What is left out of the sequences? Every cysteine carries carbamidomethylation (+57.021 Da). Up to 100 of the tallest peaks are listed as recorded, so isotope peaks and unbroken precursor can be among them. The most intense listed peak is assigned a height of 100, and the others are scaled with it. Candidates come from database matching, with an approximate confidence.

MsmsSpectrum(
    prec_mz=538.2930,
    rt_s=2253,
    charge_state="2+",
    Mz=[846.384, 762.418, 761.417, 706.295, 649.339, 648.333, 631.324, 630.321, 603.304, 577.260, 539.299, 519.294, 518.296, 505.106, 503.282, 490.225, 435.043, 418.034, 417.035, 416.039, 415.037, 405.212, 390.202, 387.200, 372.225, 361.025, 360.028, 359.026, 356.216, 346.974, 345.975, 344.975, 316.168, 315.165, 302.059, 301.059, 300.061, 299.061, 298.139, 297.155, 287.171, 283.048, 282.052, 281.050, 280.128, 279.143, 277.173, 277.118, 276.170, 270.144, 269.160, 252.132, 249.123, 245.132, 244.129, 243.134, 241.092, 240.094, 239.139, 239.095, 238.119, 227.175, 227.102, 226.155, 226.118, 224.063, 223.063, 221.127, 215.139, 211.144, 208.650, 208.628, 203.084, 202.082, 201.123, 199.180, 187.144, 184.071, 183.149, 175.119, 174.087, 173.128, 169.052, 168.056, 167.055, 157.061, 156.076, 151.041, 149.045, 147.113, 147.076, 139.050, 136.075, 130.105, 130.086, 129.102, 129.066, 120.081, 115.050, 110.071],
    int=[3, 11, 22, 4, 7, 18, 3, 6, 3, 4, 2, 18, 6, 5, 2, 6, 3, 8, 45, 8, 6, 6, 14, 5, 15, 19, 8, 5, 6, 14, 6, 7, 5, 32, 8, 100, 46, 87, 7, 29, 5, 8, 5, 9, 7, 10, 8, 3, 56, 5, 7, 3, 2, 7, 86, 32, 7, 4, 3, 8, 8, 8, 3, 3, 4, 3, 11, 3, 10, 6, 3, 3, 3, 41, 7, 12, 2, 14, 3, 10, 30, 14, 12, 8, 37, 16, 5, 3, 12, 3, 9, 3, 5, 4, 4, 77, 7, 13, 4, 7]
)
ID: NSILEFKPQ
Estimated probability: 0.99
PTMs: none; Monoisotopic mass: 1074.5710 Da; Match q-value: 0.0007; Order not fixed by the main ion series: N1-S2
Peak annotations: 147.076 -> y1 +Q; 244.129 -> y2 +P; 372.225 -> y3 +K; 519.294 -> y4 +F; 648.333 -> y5 +E; 761.417 -> y6 +L; 202.082 -> b2 +NS; 315.165 -> b3 +I; 129.066 -> y1-18; 226.118 -> y2-18; 227.102 -> y2-17; 630.321 -> y5-18; 184.071 -> b2-18; 297.155 -> b3-18; 298.139 -> b3-17; 174.087 -> a2; 287.171 -> a3; 356.216 -> int(ILE); 387.200 -> int(EFK-18); 390.202 -> int(LEF); 405.212 -> int(EFK); 503.282 -> int(ILEF); 518.296 -> int(LEFK); 120.081 -> F immonium; 203.084 -> b2+i; 245.132 -> y2+i; 316.168 -> b3+i; 631.324 -> y5-18+i; 649.339 -> y5+i; 762.418 -> y6+i

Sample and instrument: Protease: trypsin. Mass spectrometer Q Exactive, fragmentation HCD.